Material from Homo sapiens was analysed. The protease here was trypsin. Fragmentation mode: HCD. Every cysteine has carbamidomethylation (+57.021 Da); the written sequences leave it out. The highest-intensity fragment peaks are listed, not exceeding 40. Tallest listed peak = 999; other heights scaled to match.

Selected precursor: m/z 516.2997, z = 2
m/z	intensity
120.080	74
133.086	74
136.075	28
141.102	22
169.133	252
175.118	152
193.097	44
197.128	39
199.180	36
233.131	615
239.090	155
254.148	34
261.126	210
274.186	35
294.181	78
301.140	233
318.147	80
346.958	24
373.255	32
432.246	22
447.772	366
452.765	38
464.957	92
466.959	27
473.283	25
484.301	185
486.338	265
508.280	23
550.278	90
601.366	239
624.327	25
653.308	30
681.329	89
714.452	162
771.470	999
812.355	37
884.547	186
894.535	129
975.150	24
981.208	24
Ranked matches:
* M(ox)LGLDLVVR [99%]
Modifications: oxidation on M1
Formula: C45H82N12O13S
Calculated monoisotopic mass: 1030.5845 Da
Error: +0.3 ppm
Cleavages seen: 8 of 8
Protein's organism: Homo sapiens
Order taken from the database: none
Fragment annotation:
ion	m/z
y1	175.118
y2	274.186
y3	373.255
y4	486.338
y5	601.366
y6	714.452
y7	771.470
y8	884.547
b2	261.126
b3	318.147
b2-CH4SO	197.128
b3-CH4SO	254.148
a2	233.131
precursor-CH4SO 2+	484.301